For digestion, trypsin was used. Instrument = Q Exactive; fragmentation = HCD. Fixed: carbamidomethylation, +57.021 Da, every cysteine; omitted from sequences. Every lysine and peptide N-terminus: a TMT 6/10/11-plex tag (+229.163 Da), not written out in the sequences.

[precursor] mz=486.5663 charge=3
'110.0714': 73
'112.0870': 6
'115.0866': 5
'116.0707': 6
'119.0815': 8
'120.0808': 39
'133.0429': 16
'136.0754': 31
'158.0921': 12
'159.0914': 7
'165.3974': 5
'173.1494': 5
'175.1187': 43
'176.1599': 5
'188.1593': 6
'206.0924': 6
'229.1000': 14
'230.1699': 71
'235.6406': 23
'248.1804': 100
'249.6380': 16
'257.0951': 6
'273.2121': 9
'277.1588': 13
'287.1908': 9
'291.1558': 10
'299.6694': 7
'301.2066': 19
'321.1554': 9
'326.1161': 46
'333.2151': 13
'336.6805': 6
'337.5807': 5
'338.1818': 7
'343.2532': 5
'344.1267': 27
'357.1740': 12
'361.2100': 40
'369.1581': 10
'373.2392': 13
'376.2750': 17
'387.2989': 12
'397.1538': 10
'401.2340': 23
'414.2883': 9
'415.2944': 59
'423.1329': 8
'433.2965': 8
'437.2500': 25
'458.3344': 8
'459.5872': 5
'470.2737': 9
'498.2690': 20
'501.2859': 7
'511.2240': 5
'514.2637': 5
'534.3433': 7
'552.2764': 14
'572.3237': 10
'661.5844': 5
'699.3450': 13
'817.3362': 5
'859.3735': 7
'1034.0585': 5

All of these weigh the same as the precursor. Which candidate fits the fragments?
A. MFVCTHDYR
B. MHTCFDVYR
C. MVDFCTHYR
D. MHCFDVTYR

Chosen: B (MHTCFDVYR).

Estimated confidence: 99%
What each peak is: imm. H at 110.0714; tag ion at 230.1699; y1+ at 175.1187; b1+ at 361.2100; imm. F at 120.0808; imm. Y at 136.0754; y3+ at 437.2500; b2+ at 498.2690; imm. C(cam) at 133.0429; b2++ at 249.6380; y4+ at 552.2764; y5+ at 699.3450; a1+ at 333.2151; y1-NH3+ at 158.0921; b3-H2O++ at 291.1558; y2-NH3+ at 321.1554; a2+ at 470.2737; CFD internal at 423.1329; y6+ at 859.3735; y2+ at 338.1818; imm. R-NH3 at 112.0870; b6++ at 511.2240